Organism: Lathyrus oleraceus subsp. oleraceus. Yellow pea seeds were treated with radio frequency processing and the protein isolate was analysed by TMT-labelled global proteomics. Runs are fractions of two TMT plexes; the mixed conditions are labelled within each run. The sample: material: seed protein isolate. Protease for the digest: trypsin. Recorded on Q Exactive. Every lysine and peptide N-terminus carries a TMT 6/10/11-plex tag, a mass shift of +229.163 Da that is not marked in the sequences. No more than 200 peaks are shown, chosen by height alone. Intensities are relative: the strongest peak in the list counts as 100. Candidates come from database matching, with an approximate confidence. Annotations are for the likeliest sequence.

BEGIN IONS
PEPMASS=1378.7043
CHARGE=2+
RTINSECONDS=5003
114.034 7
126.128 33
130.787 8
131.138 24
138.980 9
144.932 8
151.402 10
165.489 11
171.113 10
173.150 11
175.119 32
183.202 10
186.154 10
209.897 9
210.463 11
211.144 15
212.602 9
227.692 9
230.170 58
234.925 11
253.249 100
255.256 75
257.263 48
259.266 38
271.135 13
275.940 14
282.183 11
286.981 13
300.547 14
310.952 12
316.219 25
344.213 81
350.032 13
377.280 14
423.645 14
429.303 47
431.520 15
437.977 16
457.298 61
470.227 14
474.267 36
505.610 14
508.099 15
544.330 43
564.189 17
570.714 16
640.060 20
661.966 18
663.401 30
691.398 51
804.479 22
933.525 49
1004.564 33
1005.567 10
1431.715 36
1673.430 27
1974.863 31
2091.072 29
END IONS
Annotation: 175.12 y1, 474.27 y4, 344.21 b1, 457.30 b2, 544.33 b3, 691.40 b4, 804.48 b5, 933.53 b6, 1004.56 b7, 1431.72 y13-CH4SO, 316.22 a1, 429.30 a2, 663.40 a4, 282.18 internal-PLA, 230.17 tag ion, 126.13 tag reporter, 131.14 tag reporter, 1005.57 b7 M+1
ID: NLSFIEAASVPLAM[+15.9949]ETAYEGLER - highly likely, 90%
Chemical formula: C119[13C]4H195N28[15N]O40S
Monoisotopic mass: 2755.3941 Da
Error: -0.0 ppm
Intensity explained: 47%
Bond coverage: 9 of 22
Taxon: Pisum sativum
Neutral mass: 2755.394 Da
Order not fixed by the main ion series: A8-E19, G20-E22